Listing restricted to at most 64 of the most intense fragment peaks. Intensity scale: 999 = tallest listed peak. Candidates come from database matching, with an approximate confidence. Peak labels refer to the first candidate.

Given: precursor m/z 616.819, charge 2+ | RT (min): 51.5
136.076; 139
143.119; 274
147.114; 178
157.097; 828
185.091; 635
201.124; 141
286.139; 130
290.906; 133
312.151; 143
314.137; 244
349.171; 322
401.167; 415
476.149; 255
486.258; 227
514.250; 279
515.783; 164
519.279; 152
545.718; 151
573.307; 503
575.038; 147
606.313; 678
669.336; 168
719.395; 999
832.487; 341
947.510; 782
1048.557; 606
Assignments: 147.114 -> y1 +K | 349.171 -> y3 +SD | 519.279 -> y5 +GI | 606.313 -> y6 +S | 719.395 -> y7 +I | 832.487 -> y8 +I | 947.510 -> y9 +D | 1048.557 -> y10 +T | 573.307 -> y11++ +P | 185.091 -> b2 +SP | 286.139 -> b3 +T | 401.167 -> b4 +D | 514.250 -> b5 +I | 515.783 -> y10-H2O++ | 157.097 -> a2 | 486.258 -> a5 | 201.124 -> int. IS | 314.137 -> int. PTD
Sequence: SPTDIISGISDK
P(correct): 0.99
Could also be: none
Modified residues: none | Molecular formula: C52H89N13O21 | Matched intensity: 84% | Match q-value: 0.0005 | Source protein: Cell wall mannoprotein 1 (AO090011000119, Q2U193) | Protein positions: 27-38 | Taxon: Aspergillus oryzae | Precursor neutral mass: 1231.623 Da | Order not fixed by the main ion series: G8-I9, S10-D11

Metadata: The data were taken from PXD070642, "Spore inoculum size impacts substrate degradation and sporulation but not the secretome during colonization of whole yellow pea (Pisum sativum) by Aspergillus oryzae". The study's record names Lathyrus oleraceus and Aspergillus oryzae RIB40. The sample: material: aqueous extract of colonized pea; time: 7 days; medium: whole yellow pea (solid-state fermentation). Enzyme used for proteolysis: trypsin. The mass spectrometer was Orbitrap Exploris 480.